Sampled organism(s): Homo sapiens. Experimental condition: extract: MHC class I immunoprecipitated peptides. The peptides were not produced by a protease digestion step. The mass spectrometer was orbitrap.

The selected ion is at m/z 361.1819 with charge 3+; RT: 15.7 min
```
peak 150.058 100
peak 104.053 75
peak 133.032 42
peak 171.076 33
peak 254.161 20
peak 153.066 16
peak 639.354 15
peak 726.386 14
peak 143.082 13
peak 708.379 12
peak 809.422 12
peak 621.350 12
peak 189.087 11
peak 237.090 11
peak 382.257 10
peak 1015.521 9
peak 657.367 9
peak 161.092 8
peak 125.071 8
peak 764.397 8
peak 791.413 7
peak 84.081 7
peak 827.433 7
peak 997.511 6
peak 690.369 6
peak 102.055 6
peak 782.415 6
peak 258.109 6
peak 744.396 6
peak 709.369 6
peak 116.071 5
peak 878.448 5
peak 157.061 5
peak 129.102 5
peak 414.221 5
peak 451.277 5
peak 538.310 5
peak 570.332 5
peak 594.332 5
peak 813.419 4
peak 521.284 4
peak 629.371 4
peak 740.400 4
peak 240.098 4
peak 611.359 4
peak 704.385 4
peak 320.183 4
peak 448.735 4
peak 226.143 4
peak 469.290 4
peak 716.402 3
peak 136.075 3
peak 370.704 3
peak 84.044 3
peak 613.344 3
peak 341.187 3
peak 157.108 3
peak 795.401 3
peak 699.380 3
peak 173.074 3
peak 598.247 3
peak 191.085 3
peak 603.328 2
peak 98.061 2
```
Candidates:
#1 RPKSTSTSSM 99%
Modified residues: none
Elemental formula: C42H76N14O17S
Mass error: +0.5 ppm
Explained intensity: 55%
Backbone bonds with an ion: 7 of 9
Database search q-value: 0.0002
Precursor neutral mass: 1080.524 Da
Order not fixed by the main ion series: R1-P2, T7-S8
Assignments: 84.081 K-NH3 immonium; 104.053 M immonium; 150.058 y1; 161.092 int(ST-CO); 171.076 int(ST-H2O); 189.087 int(ST); 226.143 b4-H2O^2; 237.090 y2; 254.161 b2; 320.183 b6-H2O^2; 370.704 b7-H2O^2; 382.257 b3; 414.221 b8-H2O^2; 451.277 b4-H2O; 469.290 b4; 570.332 b5; 629.371 a6; 639.354 b6-H2O; 657.367 b6; 740.400 b7-H2O; 827.433 b8-H2O